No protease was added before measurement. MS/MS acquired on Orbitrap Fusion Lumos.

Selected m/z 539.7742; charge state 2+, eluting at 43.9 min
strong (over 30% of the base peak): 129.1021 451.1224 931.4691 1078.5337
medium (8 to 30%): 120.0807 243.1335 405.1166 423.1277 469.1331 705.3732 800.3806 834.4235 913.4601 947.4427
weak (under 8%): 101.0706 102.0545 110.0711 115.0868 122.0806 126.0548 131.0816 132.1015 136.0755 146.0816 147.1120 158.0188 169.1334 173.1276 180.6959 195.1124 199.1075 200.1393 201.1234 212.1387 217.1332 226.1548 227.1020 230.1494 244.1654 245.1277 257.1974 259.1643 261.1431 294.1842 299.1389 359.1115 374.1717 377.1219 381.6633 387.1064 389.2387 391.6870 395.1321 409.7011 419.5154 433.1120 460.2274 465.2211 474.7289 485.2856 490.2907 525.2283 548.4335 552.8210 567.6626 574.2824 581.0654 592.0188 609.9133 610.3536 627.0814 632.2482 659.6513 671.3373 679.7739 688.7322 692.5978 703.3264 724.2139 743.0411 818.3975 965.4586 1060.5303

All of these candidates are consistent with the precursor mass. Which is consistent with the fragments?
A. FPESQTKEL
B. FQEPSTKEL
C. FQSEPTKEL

Selected: A, FPESQTKEL.

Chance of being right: 99%
Identified fragments: imm. Q at 101.07, imm. E at 102.05, imm. F at 120.08, y1 at 132.10, internal-PE-CO at 199.11, internal-TK-H2O at 212.14, a2 at 217.13, internal-PE at 227.10, internal-TK at 230.15, y2-H2O at 243.13, b2 at 245.13, y2 at 261.14, b3 at 374.17, y3 at 389.24, b7 2+ at 409.70, b8-H2O 2+ at 465.22, y4 at 490.29, internal-PESQTK at 671.34, y6 at 705.37, b7-H2O at 800.38, b7 at 818.40, y7 at 834.42, y8-H2O at 913.46, y8 at 931.47, b8 at 947.44, precursor at 1078.53